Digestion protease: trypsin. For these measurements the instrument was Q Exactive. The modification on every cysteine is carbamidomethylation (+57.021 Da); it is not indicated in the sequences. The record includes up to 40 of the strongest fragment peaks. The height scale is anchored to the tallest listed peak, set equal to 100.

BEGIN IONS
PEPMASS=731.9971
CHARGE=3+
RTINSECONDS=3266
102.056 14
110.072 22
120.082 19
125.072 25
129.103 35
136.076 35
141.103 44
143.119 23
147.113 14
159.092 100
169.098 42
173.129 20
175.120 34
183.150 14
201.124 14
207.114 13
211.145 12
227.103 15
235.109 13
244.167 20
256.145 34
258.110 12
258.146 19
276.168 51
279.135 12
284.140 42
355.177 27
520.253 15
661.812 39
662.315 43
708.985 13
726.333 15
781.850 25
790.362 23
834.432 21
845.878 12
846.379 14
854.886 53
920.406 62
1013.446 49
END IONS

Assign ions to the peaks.
159.09 → imm W
920.41 → y_14(2+)
854.89 → y_13(2+)
276.17 → y_2
1013.45 → y_15(2+)
141.10 → a_2
662.32 → y_10(2+) isotope
169.10 → b_2
284.14 → PW internal
661.81 → y_10(2+)
136.08 → imm Y
175.12 → y_1
256.15 → PW-28 internal
355.18 → b_3
781.85 → y_12-17(2+)
790.36 → y_12(2+)
726.33 → y_11(2+)
227.10 → PE internal
520.25 → y_7(2+)
846.38 → y_13-17(2+)
102.06 → imm E
845.88 → y_13-18(2+)
258.11 → EQ internal

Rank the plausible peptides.
APWMEQEGPEYWERETR (99%)

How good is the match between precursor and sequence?
The error is +5.0 ppm, given a calculated m/z of 731.9935.